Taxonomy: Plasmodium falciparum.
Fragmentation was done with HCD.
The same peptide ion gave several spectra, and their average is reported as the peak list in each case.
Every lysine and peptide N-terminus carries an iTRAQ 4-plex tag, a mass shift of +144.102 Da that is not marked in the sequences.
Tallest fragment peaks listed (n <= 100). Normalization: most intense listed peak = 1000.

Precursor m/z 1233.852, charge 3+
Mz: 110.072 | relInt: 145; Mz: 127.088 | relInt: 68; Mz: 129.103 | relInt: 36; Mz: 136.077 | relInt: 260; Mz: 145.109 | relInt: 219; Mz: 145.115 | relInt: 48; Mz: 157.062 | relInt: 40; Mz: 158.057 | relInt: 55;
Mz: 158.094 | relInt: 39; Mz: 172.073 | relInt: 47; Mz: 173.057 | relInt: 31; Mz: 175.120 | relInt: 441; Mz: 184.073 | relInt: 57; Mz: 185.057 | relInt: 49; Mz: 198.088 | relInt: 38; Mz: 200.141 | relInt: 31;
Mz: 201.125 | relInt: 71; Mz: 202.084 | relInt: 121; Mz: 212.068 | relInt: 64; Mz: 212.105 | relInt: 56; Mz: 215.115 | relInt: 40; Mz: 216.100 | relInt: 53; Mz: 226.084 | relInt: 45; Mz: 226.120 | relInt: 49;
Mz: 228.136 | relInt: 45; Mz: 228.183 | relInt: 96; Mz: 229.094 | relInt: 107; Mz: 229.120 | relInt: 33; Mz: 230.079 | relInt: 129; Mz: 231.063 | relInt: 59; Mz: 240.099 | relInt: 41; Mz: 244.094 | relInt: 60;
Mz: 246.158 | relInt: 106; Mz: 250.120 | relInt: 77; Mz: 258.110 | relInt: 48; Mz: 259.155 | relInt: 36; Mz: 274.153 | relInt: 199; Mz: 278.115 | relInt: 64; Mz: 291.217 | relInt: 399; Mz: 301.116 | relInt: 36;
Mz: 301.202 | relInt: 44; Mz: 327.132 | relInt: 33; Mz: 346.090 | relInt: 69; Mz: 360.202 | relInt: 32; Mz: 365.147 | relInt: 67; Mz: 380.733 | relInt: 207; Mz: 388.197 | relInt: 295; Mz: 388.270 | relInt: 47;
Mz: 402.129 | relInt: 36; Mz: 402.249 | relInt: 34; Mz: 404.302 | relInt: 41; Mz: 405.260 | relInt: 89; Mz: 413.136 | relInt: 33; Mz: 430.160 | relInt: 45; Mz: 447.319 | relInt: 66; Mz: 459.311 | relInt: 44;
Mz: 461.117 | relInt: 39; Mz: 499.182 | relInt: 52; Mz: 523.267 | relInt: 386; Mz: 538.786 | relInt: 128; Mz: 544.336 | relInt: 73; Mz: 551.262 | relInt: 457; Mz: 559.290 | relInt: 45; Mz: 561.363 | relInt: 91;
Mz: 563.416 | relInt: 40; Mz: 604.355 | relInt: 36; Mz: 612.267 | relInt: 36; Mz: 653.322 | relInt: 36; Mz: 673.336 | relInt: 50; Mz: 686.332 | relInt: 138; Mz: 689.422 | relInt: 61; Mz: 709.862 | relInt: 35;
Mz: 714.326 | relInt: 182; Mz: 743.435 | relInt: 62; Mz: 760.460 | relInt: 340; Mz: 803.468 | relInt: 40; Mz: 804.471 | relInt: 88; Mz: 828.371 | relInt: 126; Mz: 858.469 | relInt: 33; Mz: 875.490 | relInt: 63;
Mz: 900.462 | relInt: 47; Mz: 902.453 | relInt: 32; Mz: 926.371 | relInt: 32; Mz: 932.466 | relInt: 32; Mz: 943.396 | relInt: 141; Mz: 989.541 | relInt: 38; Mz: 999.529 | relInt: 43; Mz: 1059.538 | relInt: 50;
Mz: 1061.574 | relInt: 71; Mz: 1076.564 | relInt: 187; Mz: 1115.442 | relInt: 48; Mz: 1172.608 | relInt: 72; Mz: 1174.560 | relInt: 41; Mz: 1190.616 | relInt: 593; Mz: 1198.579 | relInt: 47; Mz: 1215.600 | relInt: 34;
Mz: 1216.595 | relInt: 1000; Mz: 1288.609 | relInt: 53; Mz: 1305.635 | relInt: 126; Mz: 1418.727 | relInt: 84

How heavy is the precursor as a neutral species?
(m/z − 1.00728) × 3 = 3698.534 Da.

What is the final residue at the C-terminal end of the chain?
Arginine (R).

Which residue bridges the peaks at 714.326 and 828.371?
They sit 114.045 apart, and that matches asparagine (N) (residue mass 114.043).

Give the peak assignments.
175.120 y1, 447.319 y2, 561.363 y3, 689.422 y4, 760.460 y5, 380.733 y5^2, 875.490 y6, 1076.564 y8, 538.786 y8^2, 1305.635 y10, 653.322 y10^2, 1418.727 y11, 709.862 y11^2, 274.153 b1, 388.197 b2, 551.262 b3, 714.326 b4, 828.371 b5, 943.396 b6, 1115.442 b8, 158.094 y1-NH3, 544.336 y3-NH3, 743.435 y5-NH3, 858.469 y6-NH3, 1059.538 y8-NH3, 1174.560 y9-NH3, 1288.609 y10-NH3, 926.371 b6-NH3, 246.158 a1, 360.202 a2, 523.267 a3, 686.332 a4, 173.057 internal DG, 184.073 internal SN-H2O, 200.141 internal LN-CO, 201.125 internal IS, 202.084 internal SN, 228.136 internal LN, 229.120 internal DI, 230.079 internal ND, 231.063 internal DD, 250.120 internal NY-CO, 278.115 internal NY, 301.116 internal NDA, 327.132 internal YY, 346.090 internal DDD, 365.147 internal SNY, 402.129 internal NDGD, 461.117 internal DDDD, 136.077 imm. Y, 145.109 intact tag

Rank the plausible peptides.
ENYYNDGDNDDDDDISNYLNDSNDAQNKR (confidence 99%)